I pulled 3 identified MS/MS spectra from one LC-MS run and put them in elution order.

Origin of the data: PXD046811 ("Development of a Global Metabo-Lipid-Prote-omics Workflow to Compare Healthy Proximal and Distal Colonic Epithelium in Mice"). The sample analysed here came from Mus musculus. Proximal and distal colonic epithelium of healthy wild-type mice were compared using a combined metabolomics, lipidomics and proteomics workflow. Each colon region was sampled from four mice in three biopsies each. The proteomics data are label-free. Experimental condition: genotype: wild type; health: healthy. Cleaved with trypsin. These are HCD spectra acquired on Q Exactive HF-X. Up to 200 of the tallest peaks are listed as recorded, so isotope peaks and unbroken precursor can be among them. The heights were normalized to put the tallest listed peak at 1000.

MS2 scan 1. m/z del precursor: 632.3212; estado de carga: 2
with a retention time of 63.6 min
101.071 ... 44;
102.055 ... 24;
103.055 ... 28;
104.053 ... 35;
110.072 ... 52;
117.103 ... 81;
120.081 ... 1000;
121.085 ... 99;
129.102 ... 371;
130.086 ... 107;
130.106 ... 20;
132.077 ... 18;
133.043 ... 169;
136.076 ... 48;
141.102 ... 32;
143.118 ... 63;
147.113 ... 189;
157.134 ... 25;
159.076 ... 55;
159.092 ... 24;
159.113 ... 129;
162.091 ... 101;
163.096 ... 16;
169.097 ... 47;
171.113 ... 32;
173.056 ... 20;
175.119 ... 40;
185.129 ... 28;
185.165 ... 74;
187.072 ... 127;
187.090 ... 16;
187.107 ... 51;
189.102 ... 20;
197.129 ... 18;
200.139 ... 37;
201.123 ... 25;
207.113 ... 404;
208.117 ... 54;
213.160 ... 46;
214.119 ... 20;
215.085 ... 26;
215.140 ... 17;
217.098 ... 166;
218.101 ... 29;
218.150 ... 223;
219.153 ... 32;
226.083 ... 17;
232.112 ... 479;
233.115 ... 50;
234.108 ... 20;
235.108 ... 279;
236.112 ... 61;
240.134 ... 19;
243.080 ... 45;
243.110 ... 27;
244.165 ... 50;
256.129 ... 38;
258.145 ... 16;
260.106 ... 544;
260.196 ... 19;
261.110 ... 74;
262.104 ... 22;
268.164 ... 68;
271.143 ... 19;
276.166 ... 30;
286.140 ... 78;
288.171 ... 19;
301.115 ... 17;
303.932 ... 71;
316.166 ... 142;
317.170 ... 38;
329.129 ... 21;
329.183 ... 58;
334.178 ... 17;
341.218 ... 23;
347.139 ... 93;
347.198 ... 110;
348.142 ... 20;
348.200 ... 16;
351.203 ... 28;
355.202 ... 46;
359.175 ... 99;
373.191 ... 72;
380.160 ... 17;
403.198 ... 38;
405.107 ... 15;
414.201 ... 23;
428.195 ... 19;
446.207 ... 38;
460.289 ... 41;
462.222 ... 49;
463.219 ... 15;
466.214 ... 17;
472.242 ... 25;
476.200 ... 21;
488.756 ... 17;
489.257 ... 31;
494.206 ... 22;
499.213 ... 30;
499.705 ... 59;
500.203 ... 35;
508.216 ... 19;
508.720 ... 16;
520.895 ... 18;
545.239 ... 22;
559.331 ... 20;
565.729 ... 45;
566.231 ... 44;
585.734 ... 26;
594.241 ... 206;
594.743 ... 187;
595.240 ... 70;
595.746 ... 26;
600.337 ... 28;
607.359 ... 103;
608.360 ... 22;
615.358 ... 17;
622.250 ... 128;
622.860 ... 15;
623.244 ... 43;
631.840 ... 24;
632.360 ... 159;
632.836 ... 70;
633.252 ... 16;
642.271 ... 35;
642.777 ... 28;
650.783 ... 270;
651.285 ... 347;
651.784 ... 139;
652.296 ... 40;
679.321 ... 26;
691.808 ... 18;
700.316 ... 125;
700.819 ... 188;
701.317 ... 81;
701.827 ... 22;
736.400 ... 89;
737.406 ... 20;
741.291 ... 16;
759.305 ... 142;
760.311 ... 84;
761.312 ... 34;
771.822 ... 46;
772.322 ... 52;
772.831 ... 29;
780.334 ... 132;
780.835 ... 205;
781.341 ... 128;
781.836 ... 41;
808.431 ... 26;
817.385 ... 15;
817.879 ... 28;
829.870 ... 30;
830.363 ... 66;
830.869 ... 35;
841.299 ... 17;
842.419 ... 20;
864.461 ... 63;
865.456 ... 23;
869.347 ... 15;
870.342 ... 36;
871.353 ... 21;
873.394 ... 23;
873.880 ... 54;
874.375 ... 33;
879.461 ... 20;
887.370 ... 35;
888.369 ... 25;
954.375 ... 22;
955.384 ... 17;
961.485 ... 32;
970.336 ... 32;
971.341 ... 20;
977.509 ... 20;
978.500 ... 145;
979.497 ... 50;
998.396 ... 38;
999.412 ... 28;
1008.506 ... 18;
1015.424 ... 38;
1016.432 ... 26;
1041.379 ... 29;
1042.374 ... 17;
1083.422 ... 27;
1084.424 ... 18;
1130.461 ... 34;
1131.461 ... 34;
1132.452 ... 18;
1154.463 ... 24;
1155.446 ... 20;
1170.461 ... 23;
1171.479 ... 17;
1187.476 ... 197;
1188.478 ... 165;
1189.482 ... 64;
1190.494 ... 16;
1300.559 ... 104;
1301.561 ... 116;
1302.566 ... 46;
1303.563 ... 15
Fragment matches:
ion	m/z
y1 +R	175.119
y2 +T	276.166
y4 +LA	460.289
y5 +F	607.359
y6 +E	736.400
y7 +Q	864.461
y8 +N	978.500
b2 +DA	187.072
b3 +V	286.140
y8-NH3	961.485
a2	159.076
a3	258.145
immonium Q	101.071
immonium E	102.055
immonium F	120.081
immonium F isotope	121.085
y5 isotope	608.360
y6 isotope	737.406
y8 isotope	979.497
Leading candidate: DAVNQEFLATR, secure, 98%
Matched intensity: 16%
Bond coverage: 8 of 10
Protein match: Desmin (Des, P31001)
Residues: 94-104
Residues the ladder does not order: D1-A2, L8-A9

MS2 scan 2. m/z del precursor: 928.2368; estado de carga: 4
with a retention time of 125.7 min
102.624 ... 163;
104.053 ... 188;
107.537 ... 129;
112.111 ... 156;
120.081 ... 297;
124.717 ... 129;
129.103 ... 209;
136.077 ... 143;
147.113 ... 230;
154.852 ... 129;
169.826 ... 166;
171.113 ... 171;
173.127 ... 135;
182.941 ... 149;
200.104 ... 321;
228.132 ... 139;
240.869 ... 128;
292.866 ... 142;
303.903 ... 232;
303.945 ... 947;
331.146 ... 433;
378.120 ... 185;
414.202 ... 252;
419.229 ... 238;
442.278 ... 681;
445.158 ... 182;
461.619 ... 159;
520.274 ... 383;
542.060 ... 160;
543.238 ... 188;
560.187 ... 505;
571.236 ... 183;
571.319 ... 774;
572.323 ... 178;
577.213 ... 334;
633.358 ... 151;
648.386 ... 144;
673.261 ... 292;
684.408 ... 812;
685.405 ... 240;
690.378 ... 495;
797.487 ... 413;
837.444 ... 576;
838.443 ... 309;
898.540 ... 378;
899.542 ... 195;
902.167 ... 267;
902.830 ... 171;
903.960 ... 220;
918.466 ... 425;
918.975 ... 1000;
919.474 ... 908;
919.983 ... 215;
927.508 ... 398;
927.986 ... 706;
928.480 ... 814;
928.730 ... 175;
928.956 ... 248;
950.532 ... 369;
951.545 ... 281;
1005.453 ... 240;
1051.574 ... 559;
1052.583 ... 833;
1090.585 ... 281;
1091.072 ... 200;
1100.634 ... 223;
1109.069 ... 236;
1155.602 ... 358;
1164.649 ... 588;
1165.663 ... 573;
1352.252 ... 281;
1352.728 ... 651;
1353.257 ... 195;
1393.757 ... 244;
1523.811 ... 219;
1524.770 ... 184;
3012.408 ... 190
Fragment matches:
ion	m/z
y4	442.278
y5 +E	571.319
y6 +I	684.408
y7 +L	797.487
y8 +T	898.540
y10 +TT	1100.634
y18++	1090.585
y23++	1352.252
b2 +IG	171.113
b4 +DQ	414.202
b5 +E	543.238
b9	1005.453
b19++	1109.069
immonium F	120.081
immonium Y	136.077
y5 isotope	572.323
y6 isotope	685.405
y8 isotope	899.542
Leading candidate: IGDQEFDSLPALLEFYKIHYLDTTTLIEPVAR via the M+2 peak, probable, 90%
Matched intensity: 24%
Bond coverage: 12 of 31
Protein match: Adapter molecule crk (Crk, Q64010)
Residues: 89-120
Residues the ladder does not order: I1-G2, D3-Q4, F6-L9, P10-E14, F15-H19, Y20-D22, P29-R32

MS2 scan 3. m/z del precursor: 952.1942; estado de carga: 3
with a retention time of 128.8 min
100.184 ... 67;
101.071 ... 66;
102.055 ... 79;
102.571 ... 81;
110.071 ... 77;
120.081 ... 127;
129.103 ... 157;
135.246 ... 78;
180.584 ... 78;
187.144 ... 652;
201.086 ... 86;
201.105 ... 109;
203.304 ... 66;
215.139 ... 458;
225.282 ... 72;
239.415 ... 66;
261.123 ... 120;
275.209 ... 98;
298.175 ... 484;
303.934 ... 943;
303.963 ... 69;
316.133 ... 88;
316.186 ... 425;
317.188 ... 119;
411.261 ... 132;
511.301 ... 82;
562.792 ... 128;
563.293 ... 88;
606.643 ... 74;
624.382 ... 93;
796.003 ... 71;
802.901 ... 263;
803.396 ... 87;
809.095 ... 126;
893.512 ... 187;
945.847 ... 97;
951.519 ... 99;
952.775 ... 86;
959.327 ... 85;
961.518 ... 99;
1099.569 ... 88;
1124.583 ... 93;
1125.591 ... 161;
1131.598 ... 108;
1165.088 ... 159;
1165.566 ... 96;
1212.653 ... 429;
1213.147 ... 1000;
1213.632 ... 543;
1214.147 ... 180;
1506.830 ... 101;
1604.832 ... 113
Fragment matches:
ion	m/z
y2 +KK	275.209
y7	893.512
y12	1506.830
y16++	961.518
y20++	1212.653
b2 +TI	215.139
b3 +T	316.186
y1-H2O	129.103
b3-H2O	298.175
b4-H2O	411.261
a2	187.144
precursor-NH3+++	945.847
precursor+++	951.519
immonium Q	101.071
immonium E	102.055
b3 isotope	317.188
y20++ isotope	1213.147
Leading candidate: TITLPYLESQSLSIQWVYNILDKK via the M+2 peak, probable, 90%
Matched intensity: 49%
Bond coverage: 7 of 23
Protein match: m7GpppX diphosphatase (Dcps, Q9DAR7)
Residues: 159-182
Residues the ladder does not order: T1-I2, P5-E8, S9-L12, S13-V17, Y18-D22